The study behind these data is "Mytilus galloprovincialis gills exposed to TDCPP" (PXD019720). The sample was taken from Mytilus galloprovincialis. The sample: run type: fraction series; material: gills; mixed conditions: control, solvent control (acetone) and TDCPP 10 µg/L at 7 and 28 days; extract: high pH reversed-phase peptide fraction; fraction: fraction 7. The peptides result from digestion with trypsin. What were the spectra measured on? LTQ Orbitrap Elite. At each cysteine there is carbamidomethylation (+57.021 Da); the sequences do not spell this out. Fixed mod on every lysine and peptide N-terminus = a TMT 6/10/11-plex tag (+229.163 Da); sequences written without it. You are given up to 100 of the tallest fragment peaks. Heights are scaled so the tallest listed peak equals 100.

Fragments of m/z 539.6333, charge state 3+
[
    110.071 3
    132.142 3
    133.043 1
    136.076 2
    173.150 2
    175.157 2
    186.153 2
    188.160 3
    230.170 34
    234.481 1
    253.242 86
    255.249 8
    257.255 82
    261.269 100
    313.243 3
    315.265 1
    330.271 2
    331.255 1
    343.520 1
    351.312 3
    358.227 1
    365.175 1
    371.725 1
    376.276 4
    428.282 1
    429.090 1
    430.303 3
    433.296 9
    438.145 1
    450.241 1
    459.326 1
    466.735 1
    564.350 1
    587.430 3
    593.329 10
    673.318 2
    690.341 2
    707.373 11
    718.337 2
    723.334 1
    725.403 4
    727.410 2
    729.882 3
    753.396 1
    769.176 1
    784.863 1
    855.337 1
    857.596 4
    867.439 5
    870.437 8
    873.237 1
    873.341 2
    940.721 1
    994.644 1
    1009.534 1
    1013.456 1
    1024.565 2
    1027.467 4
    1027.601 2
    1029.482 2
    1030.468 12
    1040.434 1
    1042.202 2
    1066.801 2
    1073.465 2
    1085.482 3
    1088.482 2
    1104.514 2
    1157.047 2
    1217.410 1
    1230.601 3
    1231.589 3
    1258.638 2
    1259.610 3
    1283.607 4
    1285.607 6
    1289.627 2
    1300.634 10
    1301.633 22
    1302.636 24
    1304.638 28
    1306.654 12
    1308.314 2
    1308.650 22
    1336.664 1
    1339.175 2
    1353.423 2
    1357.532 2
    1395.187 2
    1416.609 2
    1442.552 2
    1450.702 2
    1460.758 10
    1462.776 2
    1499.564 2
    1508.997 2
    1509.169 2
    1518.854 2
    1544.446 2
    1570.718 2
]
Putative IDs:
1) KCYNCGK [0.90]
Theoretical neutral mass: 1615.8783 Da; Precursor mass error: -0.1 ppm; Residues whose order the peaks leave open: none
Annotation: 230.170 whole tag | 1030.468 y6 | 707.373 y4 | 593.329 y3 | 433.296 y2 | 870.437 y5 | 376.276 y1 | 587.430 b1 | 136.076 immonium Y | 690.341 y4-17 | 1024.565 b4 | 133.043 immonium C(cam)